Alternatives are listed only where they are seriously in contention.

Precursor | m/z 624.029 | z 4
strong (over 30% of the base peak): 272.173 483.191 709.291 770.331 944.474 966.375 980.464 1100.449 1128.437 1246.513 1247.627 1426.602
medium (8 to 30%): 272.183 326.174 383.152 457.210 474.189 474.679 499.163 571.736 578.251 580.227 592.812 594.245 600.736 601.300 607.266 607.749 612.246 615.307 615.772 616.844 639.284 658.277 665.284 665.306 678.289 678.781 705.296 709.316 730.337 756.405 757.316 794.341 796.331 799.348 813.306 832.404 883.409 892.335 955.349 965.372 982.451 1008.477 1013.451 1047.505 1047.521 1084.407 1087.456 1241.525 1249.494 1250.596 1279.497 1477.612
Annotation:
y2 +PR 272.173
y5 +DHD 639.284
y6 +M 770.331
y7 +I 883.409
y8 +P 980.464
b9 965.372
b9 2+ 483.191
b10 +Y 1128.437
b11 +I 1241.525
b12 2+ +N 678.289
b13 +A 1426.602
b14 2+ +S 757.316
b9-H2O 2+ 474.189
b9-NH3 2+ 474.679
b13-NH3 2+ 705.296
a10 1100.449
PIMD internal 457.210
MDHD internal 499.163
Best hit: AENSHSHSDYINASPIMDHDPR, probable
Chemical formula: C103H153N33O38S | Theoretical neutral mass: 2492.0775 Da | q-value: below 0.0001 | Protein match: Receptor-type tyrosine-protein phosphatase N2 (PTPRN2, Q92932) | Protein positions: 791-812 | Observed mass: 2492.087 Da | Stretches of unproven order: A1-D9, D18-D20, P21-R22

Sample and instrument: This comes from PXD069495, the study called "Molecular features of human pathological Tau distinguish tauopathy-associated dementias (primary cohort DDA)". The sample is from Homo sapiens. The sample: material: cerebral cortex; clinical group: chronic traumatic encephalopathy; extract: sarkosyl-insoluble fraction. Peptides were generated by digestion with trypsin. Instrument for these spectra: timsTOF Pro.